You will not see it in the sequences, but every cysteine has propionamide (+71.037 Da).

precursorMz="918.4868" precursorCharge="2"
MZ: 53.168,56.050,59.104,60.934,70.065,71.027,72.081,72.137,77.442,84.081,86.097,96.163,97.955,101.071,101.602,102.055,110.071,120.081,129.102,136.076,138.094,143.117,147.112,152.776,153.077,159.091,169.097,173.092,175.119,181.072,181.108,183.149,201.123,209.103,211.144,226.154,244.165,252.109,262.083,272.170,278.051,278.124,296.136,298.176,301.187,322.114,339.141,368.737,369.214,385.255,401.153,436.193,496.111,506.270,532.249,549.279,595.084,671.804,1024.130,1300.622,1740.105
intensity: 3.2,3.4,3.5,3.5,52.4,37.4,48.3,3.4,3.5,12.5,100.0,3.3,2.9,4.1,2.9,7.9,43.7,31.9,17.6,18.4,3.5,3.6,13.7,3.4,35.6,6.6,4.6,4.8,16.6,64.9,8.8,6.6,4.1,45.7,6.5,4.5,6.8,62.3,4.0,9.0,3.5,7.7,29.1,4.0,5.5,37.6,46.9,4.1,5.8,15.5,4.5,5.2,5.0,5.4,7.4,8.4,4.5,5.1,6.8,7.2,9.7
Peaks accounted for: 175.12 = y(1) +R, 272.17 = y(2) +P, 385.26 = y(3) +I, 181.07 = b(1) +(+43.01)-H, 252.11 = b(2) +A, 339.14 = b(3) +S, 436.19 = b(4) +P, 549.28 = b(5) +I, 153.08 = a(1), 183.15 = internal-PI-CO, 211.14 = internal-PI, 298.18 = internal-SPI, 369.21 = internal-ASPI, 70.07 = P immonium, 86.10 = L/I immonium, 102.06 = E immonium, 110.07 = H immonium, 120.08 = F immonium
Suggested sequence: (+43.01)-HASPILPITEFSDIPR
Estimated confidence: medium

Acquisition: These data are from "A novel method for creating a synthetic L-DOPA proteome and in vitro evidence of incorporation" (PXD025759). Sample: Homo sapiens. Recorded for this sample: strain: SH-SY5Y; material: cell lysate tryptic digest (pooled, untreated cells); treatment: tyrosinase conversion; dose: tyrosinase:peptide 1:1. Cleavage enzyme: trypsin. For these measurements the instrument was Q Exactive.